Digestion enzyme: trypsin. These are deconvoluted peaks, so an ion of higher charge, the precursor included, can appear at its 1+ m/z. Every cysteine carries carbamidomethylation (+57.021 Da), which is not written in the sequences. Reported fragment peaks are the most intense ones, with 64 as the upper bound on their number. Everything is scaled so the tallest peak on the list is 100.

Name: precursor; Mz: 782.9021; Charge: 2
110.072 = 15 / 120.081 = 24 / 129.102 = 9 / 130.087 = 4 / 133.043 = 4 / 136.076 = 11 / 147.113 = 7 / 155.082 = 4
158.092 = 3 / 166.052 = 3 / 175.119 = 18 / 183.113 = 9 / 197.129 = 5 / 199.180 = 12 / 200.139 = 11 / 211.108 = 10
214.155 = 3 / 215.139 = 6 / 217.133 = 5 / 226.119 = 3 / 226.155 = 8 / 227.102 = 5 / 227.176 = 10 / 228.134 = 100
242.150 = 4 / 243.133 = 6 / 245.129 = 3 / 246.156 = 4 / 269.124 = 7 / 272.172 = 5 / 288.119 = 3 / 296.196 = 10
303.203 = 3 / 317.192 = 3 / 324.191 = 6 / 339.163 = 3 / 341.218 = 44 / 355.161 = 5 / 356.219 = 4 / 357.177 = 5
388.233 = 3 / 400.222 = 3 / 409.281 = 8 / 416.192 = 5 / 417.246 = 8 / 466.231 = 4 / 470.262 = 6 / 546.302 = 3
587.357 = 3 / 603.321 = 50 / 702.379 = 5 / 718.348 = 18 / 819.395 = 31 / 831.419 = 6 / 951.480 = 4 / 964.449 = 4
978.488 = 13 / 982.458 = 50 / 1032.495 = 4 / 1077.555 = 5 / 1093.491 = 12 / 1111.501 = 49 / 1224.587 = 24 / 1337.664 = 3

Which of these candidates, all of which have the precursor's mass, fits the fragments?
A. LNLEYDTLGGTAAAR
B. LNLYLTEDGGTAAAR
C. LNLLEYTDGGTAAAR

Answer C: LNLLEYTDGGTAAAR. Compare the matched b and y ions: 11 for A, 11 for B and 14 for C.

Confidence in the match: near certain
Peaks accounted for: [(175.12, "y1"), (246.16, "y2"), (317.19, "y3"), (388.23, "y4"), (546.30, "y6"), (603.32, "y7"), (718.35, "y8"), (819.40, "y9"), (982.46, "y10"), (1111.50, "y11"), (1224.59, "y12"), (1337.66, "y13"), (228.13, "b2"), (341.22, "b3"), (158.09, "y1-17"), (964.45, "y10-18"), (1093.49, "y11-18"), (211.11, "b2-17"), (324.19, "b3-17"), (200.14, "a2"), (199.18, "internal LL-28"), (215.14, "internal LE-28"), (227.18, "internal LL"), (243.13, "internal LE"), (356.22, "internal LLE"), (470.26, "internal NLLE"), (136.08, "imm. Y")]